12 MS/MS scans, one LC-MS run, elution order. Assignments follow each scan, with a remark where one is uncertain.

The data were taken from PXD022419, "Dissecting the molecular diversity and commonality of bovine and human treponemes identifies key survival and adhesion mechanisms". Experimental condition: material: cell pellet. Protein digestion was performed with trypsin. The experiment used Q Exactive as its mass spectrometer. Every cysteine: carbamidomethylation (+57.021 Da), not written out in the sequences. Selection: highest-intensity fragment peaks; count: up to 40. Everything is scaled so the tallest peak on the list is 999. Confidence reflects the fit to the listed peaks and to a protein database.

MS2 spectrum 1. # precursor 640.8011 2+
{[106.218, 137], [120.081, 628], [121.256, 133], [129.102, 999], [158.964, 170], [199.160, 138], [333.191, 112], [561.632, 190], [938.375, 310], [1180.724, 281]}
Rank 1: KLTQDSCDSAR 60%; or other 40%
Ions assigned:
mz,ion
333.191,y3
938.375,y8

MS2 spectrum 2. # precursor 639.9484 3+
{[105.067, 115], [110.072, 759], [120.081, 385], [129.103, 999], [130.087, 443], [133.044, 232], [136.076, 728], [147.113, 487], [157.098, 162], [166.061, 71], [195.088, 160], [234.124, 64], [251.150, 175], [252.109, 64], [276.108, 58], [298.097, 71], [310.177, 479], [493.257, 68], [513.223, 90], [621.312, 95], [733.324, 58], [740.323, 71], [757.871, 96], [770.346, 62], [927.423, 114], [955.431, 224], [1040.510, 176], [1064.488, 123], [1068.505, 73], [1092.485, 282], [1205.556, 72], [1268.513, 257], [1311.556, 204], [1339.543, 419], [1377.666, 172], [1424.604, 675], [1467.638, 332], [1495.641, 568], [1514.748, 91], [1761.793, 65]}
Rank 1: LHNQQCFEQDGHNYK 90%
Formula: C81H116N26O27S | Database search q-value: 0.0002
Ions assigned:
mz,ion
110.072,imm H
120.081,imm F
129.103,y1-18
130.087,y1-17
133.044,imm C(cam)
136.076,imm Y
147.113,y1
195.088,GH internal
251.150,b2
252.109,HN internal
310.177,y2
493.257,b4
621.312,b5
733.324,y6
1339.543,b11-18

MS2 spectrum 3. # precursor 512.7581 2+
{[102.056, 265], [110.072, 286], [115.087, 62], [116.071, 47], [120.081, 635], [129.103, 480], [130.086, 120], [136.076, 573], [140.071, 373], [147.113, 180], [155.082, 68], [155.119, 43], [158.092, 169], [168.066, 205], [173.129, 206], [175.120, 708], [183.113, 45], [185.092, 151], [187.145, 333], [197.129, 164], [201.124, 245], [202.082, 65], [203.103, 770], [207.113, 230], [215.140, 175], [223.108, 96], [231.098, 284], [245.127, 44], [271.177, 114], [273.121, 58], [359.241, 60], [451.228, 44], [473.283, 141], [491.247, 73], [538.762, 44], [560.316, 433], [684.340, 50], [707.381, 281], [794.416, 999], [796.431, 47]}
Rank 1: TESFSNALR 99%
Formula: C43H69N13O16 | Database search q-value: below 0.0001
Ions assigned:
mz,ion
102.056,imm E
120.081,imm F
158.092,y1-17
175.120,y1
202.082,SN internal
203.103,a2
231.098,b2
271.177,y2-17
273.121,SNA internal
359.241,y3
473.283,y4
560.316,y5
707.381,y6
794.416,y7

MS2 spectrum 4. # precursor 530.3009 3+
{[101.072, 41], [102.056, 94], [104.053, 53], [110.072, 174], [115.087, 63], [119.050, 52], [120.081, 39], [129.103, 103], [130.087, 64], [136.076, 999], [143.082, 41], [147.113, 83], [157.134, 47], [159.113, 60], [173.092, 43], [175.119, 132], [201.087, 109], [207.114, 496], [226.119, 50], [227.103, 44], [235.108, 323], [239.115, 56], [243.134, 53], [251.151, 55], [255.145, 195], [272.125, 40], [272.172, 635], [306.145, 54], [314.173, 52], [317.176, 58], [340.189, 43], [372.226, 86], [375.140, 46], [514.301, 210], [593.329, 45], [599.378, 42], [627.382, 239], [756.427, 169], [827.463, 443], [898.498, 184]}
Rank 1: LHLAVQNAAALDPQK 60%; or other 40%
Ions assigned:
mz,ion
101.072,imm Q
110.072,imm H
129.103,y1-18
130.087,y1-17
147.113,y1
251.151,b2
372.226,y3
Probably mixed in: YAAEILEPR [z=2] - y1 175.119, b2 235.108, y2 272.172, b3 306.145, y4 514.301, y5 627.382, y6 756.427, y7 827.463, y8 898.498

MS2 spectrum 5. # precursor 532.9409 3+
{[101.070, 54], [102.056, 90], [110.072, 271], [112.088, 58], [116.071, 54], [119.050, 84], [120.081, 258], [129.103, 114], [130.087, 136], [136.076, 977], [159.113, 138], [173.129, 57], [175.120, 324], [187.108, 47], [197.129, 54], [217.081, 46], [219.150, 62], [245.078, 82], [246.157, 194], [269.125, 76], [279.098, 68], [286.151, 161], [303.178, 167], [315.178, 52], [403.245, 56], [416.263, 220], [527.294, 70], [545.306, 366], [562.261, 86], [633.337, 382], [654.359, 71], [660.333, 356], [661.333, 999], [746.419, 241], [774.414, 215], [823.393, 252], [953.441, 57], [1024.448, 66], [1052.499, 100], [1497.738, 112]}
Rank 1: VFREEIYDEIQR 99%
Formula: C71H109N19O23 | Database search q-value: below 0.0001
Ions assigned:
mz,ion
101.070,imm Q
102.056,imm E
112.088,imm R-17
120.081,imm F
136.076,imm Y
175.120,y1
217.081,DE-28 internal
219.150,a2
245.078,DE internal
279.098,YD internal
286.151,y2-17
303.178,y2
403.245,b3
416.263,y3
527.294,y4-18
545.306,y4
562.261,FREE internal
633.337,a5
660.333,y5
661.333,b5
746.419,a6
774.414,b6
823.393,y6
1052.499,b8
1497.738,y11

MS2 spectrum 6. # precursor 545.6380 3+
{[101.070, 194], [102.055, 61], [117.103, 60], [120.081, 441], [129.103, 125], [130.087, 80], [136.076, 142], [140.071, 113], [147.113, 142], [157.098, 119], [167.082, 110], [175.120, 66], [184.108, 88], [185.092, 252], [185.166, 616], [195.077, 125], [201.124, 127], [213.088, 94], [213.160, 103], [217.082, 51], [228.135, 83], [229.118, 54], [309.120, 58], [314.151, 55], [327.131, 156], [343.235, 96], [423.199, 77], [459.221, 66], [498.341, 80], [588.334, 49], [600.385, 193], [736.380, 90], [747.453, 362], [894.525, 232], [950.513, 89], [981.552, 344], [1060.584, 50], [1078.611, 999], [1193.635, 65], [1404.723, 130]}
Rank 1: IVQTDPSFFTRPVK 99%
Formula: C76H119N19O21 | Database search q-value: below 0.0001
Ions assigned:
mz,ion
101.070,imm Q
120.081,imm F
129.103,y1-18
130.087,y1-17
147.113,y1
157.098,PS-28 internal
167.082,PS-18 internal
185.092,PS internal
185.166,a2
213.088,DP internal
213.160,b2
217.082,TD internal
228.135,VQ internal
343.235,y3
600.385,y5
736.380,b13-17^2
747.453,y6
894.525,y7
981.552,y8
1078.611,y9
1193.635,y10
1404.723,y12-18

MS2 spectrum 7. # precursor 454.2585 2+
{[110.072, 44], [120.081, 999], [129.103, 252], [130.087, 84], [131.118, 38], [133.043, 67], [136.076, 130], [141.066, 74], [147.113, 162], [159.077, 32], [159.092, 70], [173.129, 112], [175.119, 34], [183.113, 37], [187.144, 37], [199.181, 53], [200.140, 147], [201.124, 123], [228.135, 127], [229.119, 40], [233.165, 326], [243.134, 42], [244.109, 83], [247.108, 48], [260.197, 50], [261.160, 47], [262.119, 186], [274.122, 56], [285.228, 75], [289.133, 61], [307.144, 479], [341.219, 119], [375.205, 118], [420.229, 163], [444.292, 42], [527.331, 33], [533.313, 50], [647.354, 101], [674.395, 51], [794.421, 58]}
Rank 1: LFNLLCK 99%
Formula: C42H70N10O10S | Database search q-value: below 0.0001
Ions assigned:
mz,ion
120.081,imm F
129.103,y1-18
130.087,y1-17
133.043,imm C(cam)
147.113,y1
200.140,NL-28 internal
228.135,NL internal
233.165,a2
261.160,b2
262.119,FN internal
274.122,LC internal
289.133,y2-18
307.144,y2
341.219,NLL internal
375.205,b3
420.229,y3
533.313,y4
647.354,y5
794.421,y6

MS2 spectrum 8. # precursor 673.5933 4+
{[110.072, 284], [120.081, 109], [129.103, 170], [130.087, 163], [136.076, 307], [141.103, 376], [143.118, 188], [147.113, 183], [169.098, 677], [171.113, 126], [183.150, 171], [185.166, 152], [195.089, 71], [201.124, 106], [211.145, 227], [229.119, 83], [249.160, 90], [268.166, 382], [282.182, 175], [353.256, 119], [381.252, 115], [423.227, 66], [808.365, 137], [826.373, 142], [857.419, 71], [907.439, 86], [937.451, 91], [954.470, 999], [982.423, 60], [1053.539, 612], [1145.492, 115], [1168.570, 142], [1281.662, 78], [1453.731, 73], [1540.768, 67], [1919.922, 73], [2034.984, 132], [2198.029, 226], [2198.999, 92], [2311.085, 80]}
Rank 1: LPAVIYDNAGHSTAIDVPYRDFEK 99%
Formula: C122H183N31O38 | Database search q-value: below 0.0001
Ions assigned:
mz,ion
110.072,imm H
120.081,imm F
129.103,y1-18
130.087,y1-17
136.076,imm Y
141.103,PA-28 internal
143.118,AV-28 internal
147.113,y1
169.098,PA internal
171.113,AV internal
183.150,a2
195.089,GH internal
201.124,ID-28 internal
211.145,b2
229.119,ID internal
268.166,PAV internal
282.182,b3
353.256,a4
381.252,b4
423.227,y3
808.365,PYRDFE internal
857.419,y6
937.451,y7-17
954.470,y7
1053.539,y8
1168.570,y9
1281.662,y10
1453.731,y12
1540.768,y13
1919.922,y17
2034.984,y18
2198.029,y19
2311.085,y20

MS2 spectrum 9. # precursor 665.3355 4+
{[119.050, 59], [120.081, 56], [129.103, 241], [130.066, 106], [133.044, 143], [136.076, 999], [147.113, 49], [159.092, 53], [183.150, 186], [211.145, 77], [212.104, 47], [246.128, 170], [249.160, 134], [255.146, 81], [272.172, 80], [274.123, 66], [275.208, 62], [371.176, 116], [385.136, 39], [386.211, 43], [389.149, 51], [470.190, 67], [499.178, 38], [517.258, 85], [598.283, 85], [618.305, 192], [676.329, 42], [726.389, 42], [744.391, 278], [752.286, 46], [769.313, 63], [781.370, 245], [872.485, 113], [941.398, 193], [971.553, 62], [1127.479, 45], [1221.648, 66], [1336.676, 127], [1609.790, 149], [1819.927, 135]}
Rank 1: YLGGVDAYPICIDSYVKPNEEKK 90%
Formula: C120H184N28O38S | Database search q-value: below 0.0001
Ions assigned:
mz,ion
129.103,y1-18
133.044,imm C(cam)
136.076,imm Y
147.113,y1
183.150,PI-28 internal
211.145,PI internal
212.104,PN internal
246.128,IC-28 internal
249.160,a2
274.123,IC internal
275.208,y2
371.176,PIC internal
389.149,CID internal
470.190,PNEE internal
598.283,PNEEK internal
676.329,b7
744.391,y6
872.485,y7
971.553,y8
1221.648,y10
1336.676,y11
1609.790,y13
1819.927,y15

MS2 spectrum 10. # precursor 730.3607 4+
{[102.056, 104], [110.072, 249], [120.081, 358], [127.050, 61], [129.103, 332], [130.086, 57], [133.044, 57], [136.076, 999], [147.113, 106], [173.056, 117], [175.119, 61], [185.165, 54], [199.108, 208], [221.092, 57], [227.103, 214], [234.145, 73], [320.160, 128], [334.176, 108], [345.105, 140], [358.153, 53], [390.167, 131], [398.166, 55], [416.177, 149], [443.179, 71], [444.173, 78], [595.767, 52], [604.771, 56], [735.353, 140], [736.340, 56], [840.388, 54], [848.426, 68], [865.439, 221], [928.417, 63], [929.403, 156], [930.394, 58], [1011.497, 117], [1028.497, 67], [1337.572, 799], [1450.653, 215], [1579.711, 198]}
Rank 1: GYHPAHDLTSEEIEVLVYPTDELYK 90%
Formula: C133H196N30O44 | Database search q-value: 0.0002
Ions assigned:
mz,ion
102.056,imm E
110.072,imm H
129.103,y1-18
130.086,y1-17
136.076,imm Y
147.113,y1
199.108,PT internal
221.092,b2
358.153,b3
443.179,PTDE internal
595.767,b11-18^2
604.771,b11^2
865.439,y7
1028.497,y8
1337.572,b12
1450.653,b13
1579.711,b14

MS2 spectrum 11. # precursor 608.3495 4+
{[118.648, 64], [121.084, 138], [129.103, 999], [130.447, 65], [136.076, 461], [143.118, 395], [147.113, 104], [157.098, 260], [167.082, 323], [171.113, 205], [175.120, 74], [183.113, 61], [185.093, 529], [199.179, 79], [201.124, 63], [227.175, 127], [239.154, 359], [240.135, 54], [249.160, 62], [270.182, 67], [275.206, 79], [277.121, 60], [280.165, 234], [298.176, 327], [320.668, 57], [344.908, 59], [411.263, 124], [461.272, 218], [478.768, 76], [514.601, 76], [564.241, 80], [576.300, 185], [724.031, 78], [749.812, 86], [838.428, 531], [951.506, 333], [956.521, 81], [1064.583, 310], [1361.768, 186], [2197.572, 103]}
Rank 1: VAMKEQVLGLPSILIYVDGEKK 90%
Formula: C111H188N26O32S | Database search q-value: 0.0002
Ions assigned:
mz,ion
129.103,y1-18
136.076,imm Y
143.118,a2
147.113,y1
157.098,PS-28 internal
167.082,PS-18 internal
171.113,b2
183.113,SI-18 internal
185.093,PS internal
199.179,IL-28 internal
201.124,SI internal
227.175,IL internal
270.182,VLG internal
275.206,y2
280.165,LPS-18 internal
298.176,LPS internal
411.263,LPSI internal
461.272,y4
478.768,b9^2
576.300,y5
838.428,y7
951.506,y8
956.521,b9
1064.583,y9
1361.768,y12

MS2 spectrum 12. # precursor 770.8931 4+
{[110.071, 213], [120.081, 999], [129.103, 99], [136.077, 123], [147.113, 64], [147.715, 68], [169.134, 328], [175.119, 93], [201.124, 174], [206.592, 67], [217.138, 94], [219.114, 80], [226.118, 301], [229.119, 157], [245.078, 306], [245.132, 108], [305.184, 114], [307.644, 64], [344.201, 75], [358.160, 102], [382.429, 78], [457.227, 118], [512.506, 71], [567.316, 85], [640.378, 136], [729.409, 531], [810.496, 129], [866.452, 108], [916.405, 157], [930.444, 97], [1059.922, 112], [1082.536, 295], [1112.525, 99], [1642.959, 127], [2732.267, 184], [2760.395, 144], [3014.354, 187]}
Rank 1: IMVEQEDAPVFAVLDEVISEHPVMLNR 90%
Formula: C136H218N34O43S2 | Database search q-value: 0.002
Ions assigned:
mz,ion
110.071,imm H
120.081,imm F
175.119,y1
201.124,IS internal
217.138,a2
219.114,FA internal
229.119,VE internal
245.078,ED internal
245.132,b2
344.201,b3
358.160,LDE internal
457.227,VLDE internal
729.409,y6
866.452,y7
916.405,b8
1082.536,y9
1112.525,b10